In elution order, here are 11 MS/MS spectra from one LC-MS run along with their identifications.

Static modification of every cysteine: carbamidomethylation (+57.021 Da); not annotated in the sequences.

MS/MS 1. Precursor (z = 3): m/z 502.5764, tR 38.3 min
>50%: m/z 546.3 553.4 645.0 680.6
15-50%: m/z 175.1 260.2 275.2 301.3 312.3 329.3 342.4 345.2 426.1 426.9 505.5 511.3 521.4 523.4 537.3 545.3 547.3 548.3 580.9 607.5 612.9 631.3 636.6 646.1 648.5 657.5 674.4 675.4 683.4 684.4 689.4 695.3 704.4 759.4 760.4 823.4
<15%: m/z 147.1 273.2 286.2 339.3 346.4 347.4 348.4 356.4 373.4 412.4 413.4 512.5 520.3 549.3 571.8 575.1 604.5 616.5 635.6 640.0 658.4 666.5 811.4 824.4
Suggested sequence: REDFM[Oxidation]QHISAGAK
Match probability: 99%
Chemical formula: C63H100N20O21S | Calculated monoisotopic mass: 1504.7093 Da | Precursor error: -1.3 ppm | Bond coverage: 11 of 12 | Organism: Bdellovibrio bacteriovorus | Order taken from the database: R1-E2
Peak annotations: 147.1 -> y1, 275.2 -> y3, 286.2 -> b2, 342.4 -> y7^2, 348.4 -> b5^2, 412.4 -> b6^2, 520.3 -> a4, 537.3 -> b8^2, 546.3 -> y6, 547.3 -> y6 iso1, 548.3 -> b4, 549.3 -> b4 iso1, 553.4 -> y10^2, 580.9 -> b9^2, 616.5 -> b10^2, 645.0 -> b11^2, 680.6 -> b12^2, 683.4 -> y7, 684.4 -> y7 iso1, 695.3 -> b5, 811.4 -> y8, 823.4 -> b6, 824.4 -> b6 iso1

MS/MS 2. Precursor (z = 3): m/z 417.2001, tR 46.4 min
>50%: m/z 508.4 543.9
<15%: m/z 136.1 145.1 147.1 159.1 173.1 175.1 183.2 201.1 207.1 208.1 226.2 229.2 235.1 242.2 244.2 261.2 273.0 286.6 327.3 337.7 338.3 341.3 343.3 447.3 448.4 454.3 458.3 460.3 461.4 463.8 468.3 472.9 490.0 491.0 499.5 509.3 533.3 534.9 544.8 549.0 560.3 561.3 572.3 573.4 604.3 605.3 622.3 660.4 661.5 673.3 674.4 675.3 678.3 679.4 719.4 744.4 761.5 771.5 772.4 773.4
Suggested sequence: YAAEHGYDVPK
Match probability: 99%
Chemical formula: C57H80N14O18 | Calculated monoisotopic mass: 1248.5775 Da | Precursor error: +0.8 ppm | Bond coverage: 7 of 10 | Organism: Bdellovibrio bacteriovorus | Order taken from the database: E4-H5, G6-D8
Peak annotations: 147.1 -> y1, 207.1 -> a2, 235.1 -> b2, 244.2 -> y2, 343.3 -> y3, 454.3 -> b8^2, 472.9 -> y8^2, 508.4 -> y9^2, 543.9 -> y10^2, 572.3 -> b5, 660.4 -> y6-H2O, 661.5 -> y6-H2O iso1, 678.3 -> y6, 679.4 -> y6 iso1

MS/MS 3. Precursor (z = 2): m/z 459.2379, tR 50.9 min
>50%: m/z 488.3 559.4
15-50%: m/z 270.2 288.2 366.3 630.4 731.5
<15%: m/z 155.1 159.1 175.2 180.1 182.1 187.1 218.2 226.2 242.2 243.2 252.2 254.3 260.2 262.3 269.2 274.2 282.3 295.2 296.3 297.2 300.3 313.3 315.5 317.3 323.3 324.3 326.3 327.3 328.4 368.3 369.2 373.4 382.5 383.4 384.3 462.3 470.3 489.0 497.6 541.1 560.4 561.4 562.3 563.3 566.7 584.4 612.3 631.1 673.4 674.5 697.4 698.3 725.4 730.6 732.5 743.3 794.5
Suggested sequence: DATAAEALR
Match probability: 99%
Chemical formula: C37H64N12O15 | Calculated monoisotopic mass: 916.4614 Da | Precursor error: -0.2 ppm | Bond coverage: 5 of 8 | Organism: Bdellovibrio bacteriovorus | Order taken from the database: D1-A2, E6-L8
Peak annotations: 159.1 -> a2, 175.2 -> y1, 187.1 -> b2, 260.2 -> a3, 270.2 -> y2-H2O or b3-H2O, 288.2 -> y2 or b3, 366.3 -> y7^2, 470.3 -> y4-H2O, 488.3 -> y4, 559.4 -> y5, 560.4 -> y5 iso1, 630.4 -> y6, 725.4 -> b8-H2O, 731.5 -> y7, 732.5 -> y7 iso1

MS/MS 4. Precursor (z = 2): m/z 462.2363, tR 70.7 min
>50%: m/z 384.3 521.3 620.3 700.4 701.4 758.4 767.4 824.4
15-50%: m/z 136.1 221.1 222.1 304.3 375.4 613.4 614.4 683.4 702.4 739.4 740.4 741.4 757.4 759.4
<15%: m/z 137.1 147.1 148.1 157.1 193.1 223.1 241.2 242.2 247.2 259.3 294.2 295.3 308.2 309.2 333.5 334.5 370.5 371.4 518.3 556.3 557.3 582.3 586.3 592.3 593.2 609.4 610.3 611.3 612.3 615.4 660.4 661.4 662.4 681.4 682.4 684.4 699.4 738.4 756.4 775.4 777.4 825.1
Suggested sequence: VGFVDMQK
Match probability: 99%
Chemical formula: C41H66N10O12S | Calculated monoisotopic mass: 922.4582 Da | Precursor error: -0.2 ppm | Bond coverage: 6 of 7 | Organism: Bdellovibrio bacteriovorus | Order taken from the database: M6-Q7
Peak annotations: 147.1 -> y1, 157.1 -> b2, 304.3 -> b3, 375.4 -> y6-H2O^2 or a4, 384.3 -> y6^2, 518.3 -> b5, 521.3 -> y4, 620.3 -> y5, 767.4 -> y6, 777.4 -> b7, 824.4 -> y7

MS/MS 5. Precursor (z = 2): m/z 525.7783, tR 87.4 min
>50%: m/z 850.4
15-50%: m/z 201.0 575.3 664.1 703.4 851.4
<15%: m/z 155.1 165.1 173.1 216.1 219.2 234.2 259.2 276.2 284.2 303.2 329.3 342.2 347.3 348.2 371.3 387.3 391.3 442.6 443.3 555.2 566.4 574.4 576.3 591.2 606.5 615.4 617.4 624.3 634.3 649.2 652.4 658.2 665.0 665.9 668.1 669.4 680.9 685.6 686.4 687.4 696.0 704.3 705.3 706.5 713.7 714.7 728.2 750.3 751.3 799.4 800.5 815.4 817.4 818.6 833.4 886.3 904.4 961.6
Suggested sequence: AEFQDIISK
Match probability: 99%
Chemical formula: C47H75N11O16 | Calculated monoisotopic mass: 1049.5393 Da | Precursor error: +2.6 ppm | Bond coverage: 7 of 8 | Order taken from the database: A1-E2
Peak annotations: 173.1 -> a2, 201.0 -> b2, 216.1 -> y2-H2O, 234.2 -> y2, 329.3 -> y3-H2O, 347.3 -> y3, 443.3 -> y4-NH3, 575.3 -> y5, 576.3 -> y5 iso1, 591.2 -> b5, 686.4 -> y6-NH3 or b6-H2O, 703.4 -> y6, 704.3 -> b6, 705.3 -> b6 iso1, 817.4 -> b7, 818.6 -> b7 iso1, 833.4 -> y7-NH3, 850.4 -> y7, 851.4 -> y7 iso1, 904.4 -> b8

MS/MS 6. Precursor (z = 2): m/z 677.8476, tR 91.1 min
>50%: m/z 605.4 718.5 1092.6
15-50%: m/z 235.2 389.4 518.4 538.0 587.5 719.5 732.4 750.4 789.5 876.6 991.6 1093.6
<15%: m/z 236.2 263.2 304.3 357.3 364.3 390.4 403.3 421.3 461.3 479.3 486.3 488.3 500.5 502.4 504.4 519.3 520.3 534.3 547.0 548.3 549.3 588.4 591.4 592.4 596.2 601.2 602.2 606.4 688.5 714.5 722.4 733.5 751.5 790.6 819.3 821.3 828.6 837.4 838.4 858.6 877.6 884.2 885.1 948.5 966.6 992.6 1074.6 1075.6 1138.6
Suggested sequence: YVTDSAISETLR
Match probability: 99%
Chemical formula: C58H95N15O22 | Calculated monoisotopic mass: 1353.6776 Da | Precursor error: +2.2 ppm | Bond coverage: 8 of 11 | Organism: Bdellovibrio bacteriovorus | Order taken from the database: Y1-V2, T10-R12
Peak annotations: 235.2 -> a2, 263.2 -> b2, 364.3 -> b3, 389.4 -> y3, 390.4 -> y3 iso1, 461.3 -> b4-H2O, 479.3 -> b4, 518.4 -> y4, 519.3 -> y4 iso1, 538.0 -> y10-H2O^2, 547.0 -> y10^2, 548.3 -> b5-H2O, 587.5 -> y11-H2O^2 or y5-H2O, 605.4 -> y5, 606.4 -> y5 iso1, 718.5 -> y6, 719.5 -> y6 iso1, 722.4 -> a7, 732.4 -> b7-H2O, 733.5 -> b7-H2O iso1, 750.4 -> b7, 751.5 -> b7 iso1, 789.5 -> y7, 790.6 -> y7 iso1, 837.4 -> b8, 838.4 -> b8 iso1, 876.6 -> y8, 877.6 -> y8 iso1, 948.5 -> b9-H2O, 966.6 -> b9, 991.6 -> y9, 992.6 -> y9 iso1, 1074.6 -> y10-H2O, 1092.6 -> y10, 1093.6 -> y10 iso1

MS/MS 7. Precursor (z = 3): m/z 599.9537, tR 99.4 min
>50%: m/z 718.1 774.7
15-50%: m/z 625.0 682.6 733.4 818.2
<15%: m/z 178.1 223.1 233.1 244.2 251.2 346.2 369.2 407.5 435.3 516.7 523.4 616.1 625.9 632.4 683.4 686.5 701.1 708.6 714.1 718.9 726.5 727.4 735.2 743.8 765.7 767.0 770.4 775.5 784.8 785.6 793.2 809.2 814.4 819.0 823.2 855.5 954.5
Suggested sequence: YSLADYRDQYGFTAK
Match probability: 99%
Chemical formula: C82H116N20O26 | Calculated monoisotopic mass: 1796.8370 Da | Precursor error: +1.3 ppm | Bond coverage: 6 of 14 | Organism: Bdellovibrio bacteriovorus | Order taken from the database: Y6-Y10, G11-K15
Peak annotations: 223.1 -> a2, 251.2 -> b2, 346.2 -> b3-H2O, 516.7 -> y13^3, 523.4 -> y5, 625.0 -> y10^2, 682.6 -> y11^2, 718.1 -> y12^2, 774.7 -> y13^2, 809.2 -> y14-H2O^2, 818.2 -> y14^2

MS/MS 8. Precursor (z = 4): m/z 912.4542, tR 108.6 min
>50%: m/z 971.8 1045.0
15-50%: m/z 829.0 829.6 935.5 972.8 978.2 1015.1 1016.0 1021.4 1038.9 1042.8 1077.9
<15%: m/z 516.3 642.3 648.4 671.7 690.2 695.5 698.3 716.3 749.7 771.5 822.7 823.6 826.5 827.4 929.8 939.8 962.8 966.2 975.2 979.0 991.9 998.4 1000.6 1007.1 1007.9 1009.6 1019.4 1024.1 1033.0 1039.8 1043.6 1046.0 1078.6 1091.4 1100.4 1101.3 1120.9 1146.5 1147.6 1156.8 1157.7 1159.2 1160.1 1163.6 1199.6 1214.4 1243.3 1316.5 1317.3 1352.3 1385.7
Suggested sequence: TADEVAEQTAFGDLDAAPVTRPPVVTVM[Oxidation]GHVDHGK
Match probability: 90%
Chemical formula: C157H248N44O54S | Calculated monoisotopic mass: 3645.7733 Da | Precursor error: +3.9 ppm | Bond coverage: 13 of 34 | Organism: Bdellovibrio bacteriovorus | Order taken from the database: T1-A2, D3-E4, A6-E7, T9-A10, P18-K35
Peak annotations: 516.3 -> b5, 698.3 -> b7-H2O, 716.3 -> b7, 771.5 -> y22^3, 827.4 -> b8-NH3, 829.0 -> y24^3, 935.5 -> y27^3, 971.8 -> y18^2, 978.2 -> y28^3 or y9-NH3, 1007.1 -> y19^2, 1042.8 -> y20^2, 1045.0 -> y30^3, 1077.9 -> y31^3, 1100.4 -> y21^2, 1146.5 -> b11-NH3, 1147.6 -> b11-NH3 iso1, 1156.8 -> y22^2, 1159.2 -> y33^3, 1163.6 -> b11, 1214.4 -> y23^2, 1316.5 -> y25^2

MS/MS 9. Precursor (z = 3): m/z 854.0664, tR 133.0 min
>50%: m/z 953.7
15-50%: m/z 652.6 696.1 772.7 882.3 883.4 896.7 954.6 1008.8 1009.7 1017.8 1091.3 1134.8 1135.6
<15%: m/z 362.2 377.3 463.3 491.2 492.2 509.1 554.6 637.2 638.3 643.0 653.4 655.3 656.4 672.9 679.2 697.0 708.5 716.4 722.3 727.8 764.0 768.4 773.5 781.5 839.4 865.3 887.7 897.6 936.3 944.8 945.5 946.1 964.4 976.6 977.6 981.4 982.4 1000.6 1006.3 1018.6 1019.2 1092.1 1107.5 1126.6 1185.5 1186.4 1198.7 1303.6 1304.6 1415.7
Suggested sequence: EYSFQNMVGNSPVMHAIYDMVK
Match probability: 99%
Chemical formula: C113H170N28O34S3 | Calculated monoisotopic mass: 2559.1596 Da | Precursor error: +6.9 ppm | Bond coverage: 12 of 21 | Organism: Bdellovibrio bacteriovorus | Order taken from the database: E1-Y2, Q5-N6, M7-V8, G9-N10, P12-V13, I17-D19, M20-K22
Peak annotations: 362.2 -> b3-H2O, 377.3 -> y3, 509.1 -> b4-H2O, 652.6 -> y11^2, 655.3 -> y5 or b5, 672.9 -> y18-H2O^3, 696.1 -> y12^2, 768.4 -> y6, 781.5 -> y14^2, 839.4 -> y7, 882.3 -> b7-H2O, 883.4 -> b7-H2O iso1, 896.7 -> y16^2, 953.7 -> y17^2 or b17^2, 976.6 -> y8, 977.6 -> y8 iso1, 981.4 -> b8-H2O, 1008.8 -> y18-H2O^2 or y18-NH3^2, 1017.8 -> y18^2, 1091.3 -> y19^2, 1107.5 -> y9, 1134.8 -> y20^2, 1303.6 -> y11, 1304.6 -> y11 iso1

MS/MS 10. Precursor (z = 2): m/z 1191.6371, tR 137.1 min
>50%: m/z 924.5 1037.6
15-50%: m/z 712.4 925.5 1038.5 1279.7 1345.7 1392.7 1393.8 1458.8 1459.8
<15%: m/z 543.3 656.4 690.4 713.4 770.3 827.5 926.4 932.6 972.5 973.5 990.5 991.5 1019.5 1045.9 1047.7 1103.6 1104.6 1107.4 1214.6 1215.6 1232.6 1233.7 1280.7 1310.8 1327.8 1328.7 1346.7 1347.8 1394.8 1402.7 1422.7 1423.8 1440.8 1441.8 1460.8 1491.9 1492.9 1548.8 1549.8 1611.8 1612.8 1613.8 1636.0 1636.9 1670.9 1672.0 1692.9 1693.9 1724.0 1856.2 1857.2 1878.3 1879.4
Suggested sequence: LGQDIYGSGVLEILPDGYGFLR
Match probability: 90%
Chemical formula: C110H168N26O33 | Calculated monoisotopic mass: 2381.2267 Da | Precursor error: +13.8 ppm | Bond coverage: 12 of 21 | Organism: Bdellovibrio bacteriovorus | Order taken from the database: L1-I5, G17-R22
Peak annotations: 690.4 -> b6, 712.4 -> y6, 713.4 -> y6 iso1, 827.5 -> y7, 924.5 -> y8, 925.5 -> y8 iso1, 972.5 -> b10-H2O, 990.5 -> b10, 991.5 -> b10 iso1, 1019.5 -> y9-H2O, 1037.6 -> y9, 1038.5 -> y9 iso1, 1103.6 -> b11, 1104.6 -> b11 iso1, 1214.6 -> b12-H2O, 1215.6 -> b12-NH3, 1232.6 -> b12, 1233.7 -> b12 iso1, 1279.7 -> y11, 1280.7 -> y11 iso1, 1327.8 -> b13-H2O, 1345.7 -> b13, 1346.7 -> b13 iso1, 1392.7 -> y12, 1393.8 -> y12 iso1, 1440.8 -> b14-H2O, 1458.8 -> b14, 1459.8 -> b14 iso1, 1491.9 -> y13, 1492.9 -> y13 iso1, 1548.8 -> y14, 1549.8 -> y14 iso1, 1636.0 -> y15, 1636.9 -> y15 iso1, 1670.9 -> b16, 1672.0 -> b16 iso1, 1692.9 -> y16, 1693.9 -> y16 iso1, 1856.2 -> y17, 1857.2 -> y17 iso1

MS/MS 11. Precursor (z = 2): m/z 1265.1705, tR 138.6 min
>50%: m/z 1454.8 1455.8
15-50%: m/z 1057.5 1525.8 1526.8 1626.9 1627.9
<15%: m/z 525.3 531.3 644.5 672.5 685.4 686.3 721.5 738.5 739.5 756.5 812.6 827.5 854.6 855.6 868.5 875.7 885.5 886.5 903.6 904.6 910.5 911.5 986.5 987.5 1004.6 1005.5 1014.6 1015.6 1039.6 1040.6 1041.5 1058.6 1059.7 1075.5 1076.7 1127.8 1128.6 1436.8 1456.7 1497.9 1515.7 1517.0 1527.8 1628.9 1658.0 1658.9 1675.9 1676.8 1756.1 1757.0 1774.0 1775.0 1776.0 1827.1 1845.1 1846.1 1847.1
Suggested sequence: NVSLTGLAFTAPDDLCPLLGEVVK
Match probability: 90%
Chemical formula: C113H185N27O36S | Calculated monoisotopic mass: 2528.3196 Da | Precursor error: +2.7 ppm | Bond coverage: 10 of 23 | Order taken from the database: N1-L7, P12-D14, P17-L18, G20-K24
Peak annotations: 531.3 -> y5, 644.5 -> y6, 685.4 -> b7, 686.3 -> b7 iso1, 738.5 -> b8-H2O, 756.5 -> b8, 854.6 -> y8, 855.6 -> y8 iso1, 885.5 -> b9-H2O, 903.6 -> b9, 904.6 -> b9 iso1, 986.5 -> b10-H2O, 987.5 -> b10-NH3, 1004.6 -> b10, 1005.5 -> b10 iso1, 1014.6 -> y9, 1015.6 -> y9 iso1, 1057.5 -> b11-H2O, 1075.5 -> b11, 1076.7 -> b11 iso1, 1127.8 -> y10, 1128.6 -> y10 iso1, 1436.8 -> y13-H2O, 1454.8 -> y13, 1455.8 -> y13 iso1, 1497.9 -> b15-H2O, 1515.7 -> b15, 1525.8 -> y14, 1526.8 -> y14 iso1, 1626.9 -> y15, 1627.9 -> y15 iso1, 1675.9 -> b16, 1676.8 -> b16 iso1, 1774.0 -> y16, 1775.0 -> y16 iso1, 1827.1 -> y17-H2O, 1845.1 -> y17, 1846.1 -> y17 iso1

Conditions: Recorded for this sample: organism: Bdellovibrio bacteriovorus; material: cells; extract: sucrose gradient top fraction (soluble cytosolic proteins); method: LTQ Orbitrap Velos, CID, 120 min stepped gradient. Peptides were generated by digestion with trypsin. MS2 fragmentation method: CID. Fragment m/z values are accurate only to about 0.5.